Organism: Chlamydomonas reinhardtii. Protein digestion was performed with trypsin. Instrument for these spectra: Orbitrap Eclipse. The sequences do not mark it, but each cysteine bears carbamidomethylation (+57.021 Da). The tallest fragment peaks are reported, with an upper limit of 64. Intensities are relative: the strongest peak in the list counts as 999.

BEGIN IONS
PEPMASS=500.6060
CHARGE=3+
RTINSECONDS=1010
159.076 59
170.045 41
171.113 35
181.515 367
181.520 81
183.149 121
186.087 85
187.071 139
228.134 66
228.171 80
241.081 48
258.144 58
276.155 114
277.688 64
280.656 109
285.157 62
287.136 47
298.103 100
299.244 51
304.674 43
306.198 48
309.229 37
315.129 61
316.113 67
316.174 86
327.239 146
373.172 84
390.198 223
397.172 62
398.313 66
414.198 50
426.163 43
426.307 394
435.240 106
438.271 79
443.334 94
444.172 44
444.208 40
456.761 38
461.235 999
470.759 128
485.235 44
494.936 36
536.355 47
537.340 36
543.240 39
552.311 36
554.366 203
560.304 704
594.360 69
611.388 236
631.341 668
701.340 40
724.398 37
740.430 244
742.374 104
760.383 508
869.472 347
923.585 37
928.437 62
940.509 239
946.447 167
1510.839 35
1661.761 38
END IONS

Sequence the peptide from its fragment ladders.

The neutral mass is 1498.796 Da for the 3+ precursor at m/z 500.6060.

y fragments, read from the C-terminus, starting with one water and one proton (19.018):
y2 276.155: +257.137 = possibly E + K, or R + T (order not shown)
y3 390.198: +114.043 = N
y4 461.235: +71.037 = A
y5 560.304: +99.069 = V
y6 631.341: +71.037 = A
y7 760.383: +129.042 = E
y? 946.447: +186.064 = possibly W, or A + D, or E + G (order not shown)
From the last y ion to the whole peptide (MH+): 553.36 = a gap, left open

b-ion ladder, read starting at the N-terminus, from a single proton (1.007):
b2 228.171: +227.164 = possibly K + V (order not shown)
b3 327.239: +99.068 = V
b4 426.307: +99.068 = V
b5 554.366: +128.059 = Q
b6 611.388: +57.022 = G
b7 740.430: +129.042 = E
b8 869.472: +129.042 = E
b9 940.509: +71.037 = A

Partial sequence: [gap 227.164]VVQGEEAVAN[gap 257.137].

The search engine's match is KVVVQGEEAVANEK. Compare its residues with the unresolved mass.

227.164: KV, 227.163 by calculation
257.137: EK, 257.138 by calculation
Total: 1498.799 Da calculated, 1498.796 Da from the precursor.

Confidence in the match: 0.99
Peak identities: y4 = 461.235, y5 = 560.304, y6 = 631.341, y7 = 760.383, b4 = 426.307, b8 = 869.472, b7 = 740.430, b9 = 940.509, b6 = 611.388, y3 = 390.198, b5 = 554.366, y9 = 946.447, b3 = 327.239, internal GE = 187.071, b9²⁺ = 470.759, y2 = 276.155, y5²⁺ = 280.656, b8²⁺ = 435.240, y7-H2O = 742.374, internal GEE-H2O = 298.103, y6²⁺ = 316.174, internal QG = 186.087, y3-NH3 = 373.172, b2 = 228.171, b6-NH3 = 594.360, internal GEE = 316.113, internal VQ = 228.134, a4 = 398.313, b5²⁺ = 277.688, y9-H2O = 928.437, internal VQG = 285.157, internal QGE = 315.129, internal GE-CO = 159.076, y2-H2O = 258.144, a3 = 299.244, internal VQGE = 414.198, b6²⁺ = 306.198, b5-H2O = 536.355, internal QGEE = 444.172, y4-NH3 = 444.208, b3-H2O = 309.229, b5-NH3 = 537.340, precursor-NH3³⁺ = 494.936, internal AV = 171.113